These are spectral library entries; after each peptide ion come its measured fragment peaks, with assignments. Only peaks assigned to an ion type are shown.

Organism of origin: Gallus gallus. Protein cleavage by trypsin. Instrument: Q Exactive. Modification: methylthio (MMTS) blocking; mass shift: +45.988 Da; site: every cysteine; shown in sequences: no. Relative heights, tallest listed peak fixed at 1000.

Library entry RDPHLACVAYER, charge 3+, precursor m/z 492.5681
    (102.055,179) "E immonium"
    (110.072,707) "H immonium"
    (112.087,92) "R-NH3 immonium"
    (136.076,203) "Y immonium"
    (175.119,504) "y1"
    (225.113,107) "y3-H2O++"
    (235.121,315) "internal PH"
    (253.628,698) "b4++"
    (255.108,81) "b2-NH3"
    (272.137,1000) "b2"
    (310.169,289) "b5++"
    (345.688,208) "b6++"
    (369.187,167) "b3"
    (420.185,83) "b7++"
    (450.195,79) "y3-NH3"
    (467.223,97) "y3"
    (478.252,222) "a4"
    (506.248,903) "b4"
    (538.263,357) "y4"
    (637.330,170) "y5"
    (786.326,528) "y6"
    (857.364,627) "y7"
    (970.448,291) "y8"
ID confidence: near certain

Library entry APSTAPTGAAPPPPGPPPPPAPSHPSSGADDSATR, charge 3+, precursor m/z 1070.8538
    (141.102,26) "a2"
    (169.098,36) "b2"
    (195.113,62) "internal PP"
    (252.136,53) "internal PPG"
    (327.168,40) "internal APTG"
    (339.168,58) "b4-H2O"
    (349.187,61) "internal PPPG"
    (357.177,55) "b4"
    (398.203,78) "internal PTGAA"
    (400.220,44) "a5"
    (410.206,70) "b5-H2O"
    (428.214,91) "b5"
    (434.236,101) "y4"
    (446.240,153) "internal PPPPG"
    (495.258,27) "internal PTGAAP"
    (543.292,24) "internal PPPPGP"
    (549.267,73) "y5"
    (692.809,62) "y14++"
    (736.362,35) "b9-H2O"
    (754.373,86) "b9"
    (825.403,306) "b10"
    (873.905,244) "y18++"
    (922.434,298) "y19++"
    (970.958,203) "y20++"
    (999.469,74) "y21++"
    (1019.513,24) "b12"
    (1047.995,102) "y22++"
    (1063.464,167) "y11"
    (1087.518,33) "y23-H2O++"
    (1096.521,654) "y23++"
    (1145.048,420) "y24++"
    (1184.568,44) "y25-H2O++"
    (1193.574,1000) "y25++"
    (1229.092,71) "y26++"
    (1270.642,93) "b15"
    (1367.691,25) "b16"
    (1384.608,86) "y14"
    (1392.172,164) "y30++"
    (1552.697,63) "y16"
    (1649.750,90) "y17"
    (1746.806,112) "y18"
    (1843.854,67) "y19"
    (1940.912,28) "y20"
    (2094.984,31) "y22"
ID confidence: very likely

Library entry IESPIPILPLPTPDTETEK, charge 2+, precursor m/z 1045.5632
    (129.102,76) "y1-H2O"
    (147.112,54) "y1"
    (183.149,255) "internal PI-CO"
    (185.092,78) "internal SP"
    (211.144,342) "internal PI"
    (215.139,30) "a2"
    (243.132,102) "b2"
    (280.165,30) "internal SPI-H2O"
    (298.176,95) "internal SPI"
    (308.195,29) "internal PIP"
    (324.228,213) "internal IPI"
    (377.207,25) "y3"
    (399.222,49) "a4"
    (409.205,45) "b4-H2O"
    (421.281,76) "internal PIPI"
    (427.224,105) "b4"
    (509.240,33) "y9++"
    (512.307,66) "a5"
    (522.292,33) "b5-H2O"
    (534.365,93) "internal PIPIL"
    (540.302,101) "b5"
    (607.294,57) "y5"
    (775.913,67) "y14++"
    (819.375,232) "y7"
    (1017.475,469) "y9"
    (1209.596,69) "y11-H2O"
    (1227.605,1000) "y11"
    (1340.699,188) "y12"
    (1550.825,529) "y14"
ID confidence: near certain

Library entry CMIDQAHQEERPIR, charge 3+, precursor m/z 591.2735
    (102.055,121) "E immonium"
    (110.072,185) "H immonium"
    (122.009,98) "a1"
    (175.119,261) "y1"
    (253.051,496) "a2"
    (281.046,230) "b2"
    (385.256,108) "y3"
    (497.930,97) "y12+++"
    (532.784,272) "y8++"
    (568.304,313) "y9++"
    (623.819,273) "y10-NH3++"
    (632.331,683) "y10++"
    (681.335,209) "y11-NH3++"
    (689.845,1000) "y11++"
    (737.876,140) "y12-NH3++"
    (746.387,906) "y12++"
    (811.907,102) "y13++"
ID confidence: near certain